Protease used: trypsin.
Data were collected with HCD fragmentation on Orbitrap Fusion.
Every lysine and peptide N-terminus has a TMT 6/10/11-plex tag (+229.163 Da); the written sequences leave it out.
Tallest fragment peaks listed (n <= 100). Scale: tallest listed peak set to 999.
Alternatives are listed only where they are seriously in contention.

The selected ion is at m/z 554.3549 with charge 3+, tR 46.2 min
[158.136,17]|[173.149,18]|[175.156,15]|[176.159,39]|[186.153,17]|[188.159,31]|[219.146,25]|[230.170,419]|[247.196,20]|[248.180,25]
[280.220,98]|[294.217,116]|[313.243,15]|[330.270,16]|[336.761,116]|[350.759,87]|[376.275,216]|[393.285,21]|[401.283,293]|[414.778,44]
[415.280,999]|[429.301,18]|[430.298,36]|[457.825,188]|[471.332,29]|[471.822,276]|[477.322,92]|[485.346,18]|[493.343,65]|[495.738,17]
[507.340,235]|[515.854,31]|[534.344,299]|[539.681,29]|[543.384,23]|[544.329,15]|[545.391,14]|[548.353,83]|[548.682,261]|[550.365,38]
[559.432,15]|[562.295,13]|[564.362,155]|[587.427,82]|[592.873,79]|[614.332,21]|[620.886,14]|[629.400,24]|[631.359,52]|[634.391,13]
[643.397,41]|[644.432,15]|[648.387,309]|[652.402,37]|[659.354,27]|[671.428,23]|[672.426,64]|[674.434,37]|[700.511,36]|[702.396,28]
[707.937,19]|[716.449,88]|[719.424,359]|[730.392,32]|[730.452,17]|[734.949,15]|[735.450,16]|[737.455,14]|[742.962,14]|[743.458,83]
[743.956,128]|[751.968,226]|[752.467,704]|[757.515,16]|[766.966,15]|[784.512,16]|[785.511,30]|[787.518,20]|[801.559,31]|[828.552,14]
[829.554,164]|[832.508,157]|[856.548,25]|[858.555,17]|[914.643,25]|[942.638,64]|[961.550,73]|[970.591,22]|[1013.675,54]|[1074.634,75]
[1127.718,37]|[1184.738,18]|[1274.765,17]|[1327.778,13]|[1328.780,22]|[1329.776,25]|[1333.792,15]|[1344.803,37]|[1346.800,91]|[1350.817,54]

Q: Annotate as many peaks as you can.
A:
376.275 y1 +K
477.322 y2 +T
534.344 y3 +G
648.387 y4 +N
719.424 y5 +A
832.508 y6 +I
961.550 y7 +E
1074.634 y8 +L
587.427 b1 +K
294.217 b1^2
700.511 b2 +L
350.759 b2^2
829.554 b3 +E
415.280 b3^2
942.638 b4 +I
471.822 b4^2
1013.675 b5 +A
507.340 b5^2
1127.718 b6 +N
564.362 b6^2
1184.738 b7 +G
592.873 b7^2
643.397 b8^2 +T
631.359 y4-NH3
702.396 y5-NH3
634.391 b8-H2O^2
559.432 a1
801.559 a3
914.643 a4
548.353 p-H2O^3
548.682 p-NH3^3
230.170 intact tag

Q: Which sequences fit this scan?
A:
#1 KLEIANGTK (very strong, 99%)

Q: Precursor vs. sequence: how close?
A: With a calculated m/z of 554.3570, the error comes to -3.8 ppm.

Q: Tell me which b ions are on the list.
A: b1, b2, b3, b4, b5, b6, b7 and b8.

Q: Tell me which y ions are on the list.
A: y1, y2, y3, y4, y5, y6, y7 and y8.